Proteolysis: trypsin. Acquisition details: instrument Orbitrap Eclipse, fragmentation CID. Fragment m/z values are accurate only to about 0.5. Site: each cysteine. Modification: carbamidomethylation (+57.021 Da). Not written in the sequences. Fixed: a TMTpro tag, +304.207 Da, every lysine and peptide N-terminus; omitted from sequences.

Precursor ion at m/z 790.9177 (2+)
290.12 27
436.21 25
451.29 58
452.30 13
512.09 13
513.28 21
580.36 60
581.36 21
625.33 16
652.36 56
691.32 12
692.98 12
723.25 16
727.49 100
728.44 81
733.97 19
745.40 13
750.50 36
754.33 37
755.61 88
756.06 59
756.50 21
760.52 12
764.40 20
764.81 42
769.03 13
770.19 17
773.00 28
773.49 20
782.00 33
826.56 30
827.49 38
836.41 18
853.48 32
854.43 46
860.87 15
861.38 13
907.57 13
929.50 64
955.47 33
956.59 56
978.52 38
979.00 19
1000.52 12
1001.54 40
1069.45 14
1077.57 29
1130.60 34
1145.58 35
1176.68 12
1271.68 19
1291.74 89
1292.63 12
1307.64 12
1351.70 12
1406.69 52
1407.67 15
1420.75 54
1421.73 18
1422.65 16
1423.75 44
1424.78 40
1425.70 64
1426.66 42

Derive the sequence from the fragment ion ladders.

Precursor neutral mass is 1579.821 Da (m/z 790.9177, charge state 2+).

y ladder, read from the C-terminal end, beginning with water plus a proton (19.018):
y2 290.12: +271.10 = a gap, perhaps D + R
y(n) 745.40: +455.28 = a gap (residues unknown)
y(n) 929.50: +184.10 = a gap, perhaps A + L/I, or P + S
y(n) 1145.58: +216.08 = a gap, perhaps D + T, or E + S
MH+ exceeds the last y ion by 435.25, corresponding to M with the terminal +304.21

Start at 1.007 (a proton) and follow the b series from the N-terminus:
b1 436.21: +435.20 = M with the terminal +304.21
b3 652.36: +216.15 = a gap, perhaps D + T, or E + S
b4 723.25: +70.89 = A
b5 836.41: +113.16 = L/I
b6 907.57: +71.16 = A
b7 978.52: +70.95 = A
b8 1077.57: +99.05 = V
b9 1176.68: +99.11 = V
b10 1291.74: +115.06 = D
b11 1406.69: +114.95 = D
Subtracting water and the last b ion from MH+: 156.13 = R

Reading, N- to C-terminus: M(216.15 Da)ALAAVVDDR (unresolved stretches are given as masses). L stands for leucine or isoleucine, which have the same mass.

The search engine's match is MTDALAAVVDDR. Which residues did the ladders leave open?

Gap 216.15 -> TD (216.075)
Peptide mass: 1579.820 Da (calculated).

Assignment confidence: 0.99
Assigned peaks: y2 290.12, b1 436.21, b3 652.36, b4 723.25, y7 745.40, parent-H2O++ 782.00, b5 836.41, b6 907.57, y9 929.50, b7 978.52, b8 1077.57, y11 1145.58, b9 1176.68, b10 1291.74, b10 isotope 1292.63, b11 1406.69, b11 isotope 1407.67